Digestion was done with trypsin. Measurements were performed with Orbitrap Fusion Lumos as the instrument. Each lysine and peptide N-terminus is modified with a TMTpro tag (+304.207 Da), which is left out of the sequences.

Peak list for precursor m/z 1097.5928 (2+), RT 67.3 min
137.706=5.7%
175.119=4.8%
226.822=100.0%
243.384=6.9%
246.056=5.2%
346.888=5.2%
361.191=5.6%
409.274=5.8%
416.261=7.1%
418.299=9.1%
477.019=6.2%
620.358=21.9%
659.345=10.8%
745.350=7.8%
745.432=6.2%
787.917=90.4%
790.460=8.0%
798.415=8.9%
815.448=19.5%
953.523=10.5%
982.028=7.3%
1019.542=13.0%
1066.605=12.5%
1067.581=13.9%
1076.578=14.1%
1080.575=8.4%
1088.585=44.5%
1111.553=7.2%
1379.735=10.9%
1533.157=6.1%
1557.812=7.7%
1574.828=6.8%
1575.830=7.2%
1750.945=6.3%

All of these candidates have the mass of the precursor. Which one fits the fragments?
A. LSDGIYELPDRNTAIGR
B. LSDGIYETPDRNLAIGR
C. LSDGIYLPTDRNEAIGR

C - LSDGIYLPTDRNEAIGR.

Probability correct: 0.99
Peaks accounted for:
175.119 y1
416.261 y4
418.299 b1
620.358 b3
659.345 y6
787.917 y14++
790.460 b5
798.415 y7-NH3
815.448 y7
953.523 b6
982.028 b15++
1066.605 b7
1088.585 p-H2O++
1111.553 y10-NH3
1379.735 b10
1557.812 y14-NH3
1574.828 y14
1575.830 y14 isotope